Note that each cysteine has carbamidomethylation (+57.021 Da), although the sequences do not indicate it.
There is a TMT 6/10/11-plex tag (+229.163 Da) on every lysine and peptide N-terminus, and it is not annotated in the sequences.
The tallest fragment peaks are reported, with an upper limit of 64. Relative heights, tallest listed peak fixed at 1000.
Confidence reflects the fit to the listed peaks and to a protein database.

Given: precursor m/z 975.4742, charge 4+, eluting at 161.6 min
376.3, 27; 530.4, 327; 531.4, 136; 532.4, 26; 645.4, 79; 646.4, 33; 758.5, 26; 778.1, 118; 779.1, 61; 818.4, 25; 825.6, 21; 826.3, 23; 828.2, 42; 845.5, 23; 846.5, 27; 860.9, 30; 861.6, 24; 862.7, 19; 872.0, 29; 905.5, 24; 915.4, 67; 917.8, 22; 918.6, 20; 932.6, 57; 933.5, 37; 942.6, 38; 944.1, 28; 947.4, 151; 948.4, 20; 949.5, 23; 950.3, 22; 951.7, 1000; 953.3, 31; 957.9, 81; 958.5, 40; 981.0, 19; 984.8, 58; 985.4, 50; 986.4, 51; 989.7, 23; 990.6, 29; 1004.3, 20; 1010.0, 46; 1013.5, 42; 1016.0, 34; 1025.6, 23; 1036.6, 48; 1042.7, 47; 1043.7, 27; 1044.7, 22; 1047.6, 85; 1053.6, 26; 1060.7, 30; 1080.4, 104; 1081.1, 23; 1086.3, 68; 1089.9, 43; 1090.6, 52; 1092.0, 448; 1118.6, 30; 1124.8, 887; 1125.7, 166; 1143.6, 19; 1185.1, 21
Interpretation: SPGLYAIGYEECIERPLS[+79.9663]PHMEQSSLDPGK [0.70]; else S[+79.9663]PGLYAIGYEECIERPLSPHMEQSSLDPGK [0.05]; else another sequence or form [0.25]
Peak identities (first sequence): y1 = 376.3, y3 = 530.4, y3 iso1 = 531.4, y4 = 645.4, y4 iso1 = 646.4, y5 = 758.5, y12^2 = 778.1, b6 = 818.4, y6 = 845.5, y7 = 932.6, y7 iso1 = 933.5, b22^3 = 947.4, y8 = 1060.7

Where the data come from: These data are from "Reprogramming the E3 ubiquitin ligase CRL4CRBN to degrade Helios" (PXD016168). The sample derives from Homo sapiens. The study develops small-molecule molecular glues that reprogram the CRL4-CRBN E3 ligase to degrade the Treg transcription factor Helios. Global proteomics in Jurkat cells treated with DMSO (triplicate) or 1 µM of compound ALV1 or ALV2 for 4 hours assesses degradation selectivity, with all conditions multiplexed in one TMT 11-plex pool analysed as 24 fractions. Sample details: run type: fraction series; strain: Jurkat; material: cells; health: T-cell acute lymphoblastic leukemia cell line; time: 4 hours; tmt channels: vehicle (DMSO) x3, ALV1 1 µM, ALV2 1 µM; fraction: 9. Protease used: trypsin. Fragmentation was carried out by CID, with Orbitrap Fusion Lumos as the instrument. MS2 resolution: low (0.5 m/z tolerance).